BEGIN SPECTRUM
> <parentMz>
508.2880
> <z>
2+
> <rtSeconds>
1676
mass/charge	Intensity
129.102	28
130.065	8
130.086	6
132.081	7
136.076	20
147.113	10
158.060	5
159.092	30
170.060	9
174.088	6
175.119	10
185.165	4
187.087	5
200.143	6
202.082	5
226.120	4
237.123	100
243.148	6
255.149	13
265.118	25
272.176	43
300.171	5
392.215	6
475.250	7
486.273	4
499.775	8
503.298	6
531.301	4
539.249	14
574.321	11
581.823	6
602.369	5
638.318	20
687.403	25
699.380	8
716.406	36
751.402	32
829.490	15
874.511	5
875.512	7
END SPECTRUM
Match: WINVNNKK
ID confidence: 0.99
Lower-ranked matches: none found
Elemental formula: C46H74N14O12; Calculated monoisotopic mass: 1014.5611 Da; Error: +0.4 ppm; Matched intensity: 36%; Bonds covered: 5 of 7; Neutral mass: 1014.561 Da; Cleavage: one end was not made by the enzyme; Residues whose order the peaks leave open: N5-K7
Interpreted peaks:
ion	m/z
y1-H2O	129.102
y1-NH3	130.086
y1	147.113
imm W	159.092
a2	272.176
b2	300.171
y4-NH3	486.273
p-NH3^2+	499.775
y4	503.298
y5	602.369
y6-NH3	699.380
y6	716.406
y7	829.490

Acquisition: Organism of origin: Dicentrarchus labrax. Conditions of this sample: material: blood serum. Proteolysis was carried out with trypsin. Instrument | Orbitrap Exploris 480.